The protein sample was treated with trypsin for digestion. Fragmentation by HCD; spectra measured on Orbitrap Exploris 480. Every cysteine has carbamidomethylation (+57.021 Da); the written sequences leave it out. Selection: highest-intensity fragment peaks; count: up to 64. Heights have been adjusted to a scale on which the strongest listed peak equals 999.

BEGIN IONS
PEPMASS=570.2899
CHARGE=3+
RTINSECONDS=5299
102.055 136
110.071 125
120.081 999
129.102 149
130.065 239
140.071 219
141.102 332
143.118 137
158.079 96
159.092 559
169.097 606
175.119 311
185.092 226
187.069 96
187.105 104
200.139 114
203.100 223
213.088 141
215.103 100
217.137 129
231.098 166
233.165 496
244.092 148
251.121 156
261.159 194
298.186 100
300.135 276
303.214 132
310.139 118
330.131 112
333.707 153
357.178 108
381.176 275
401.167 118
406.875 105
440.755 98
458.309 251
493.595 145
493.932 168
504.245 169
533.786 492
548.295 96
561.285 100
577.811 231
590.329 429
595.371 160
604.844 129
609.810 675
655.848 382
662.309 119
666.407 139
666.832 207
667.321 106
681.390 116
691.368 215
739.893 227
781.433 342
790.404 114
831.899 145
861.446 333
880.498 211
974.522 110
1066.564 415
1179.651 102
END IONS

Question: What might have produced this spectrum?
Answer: ETPAMLGEVDAHGLIR (prob. 90%)

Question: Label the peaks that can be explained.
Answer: {"175.119": "y1", "458.309": "y4", "595.371": "y5", "298.186": "y5++", "666.407": "y6", "333.707": "y6++", "781.433": "y7", "880.498": "y8", "440.755": "y8++", "1066.564": "y10", "533.786": "y10++", "1179.651": "y11", "590.329": "y11++", "655.848": "y12++", "691.368": "y13++", "739.893": "y14++", "493.595": "y14+++", "231.098": "b2", "213.088": "b2-H2O", "310.139": "b3-H2O", "381.176": "b4-H2O", "102.055": "a1", "203.100": "a2", "300.135": "internal-PAM", "401.167": "internal-GEVD", "110.071": "H immonium", "493.932": "y14+++ isotope"}
Apparently also in the isolation window: FLENLGSWNPM(ox)LAKDDEKR, 4+, precursor 570.53. Ions: b2 261.159, y2 303.214, b4 504.245, y5 662.309, y6 790.404, y7 861.446, y8 974.522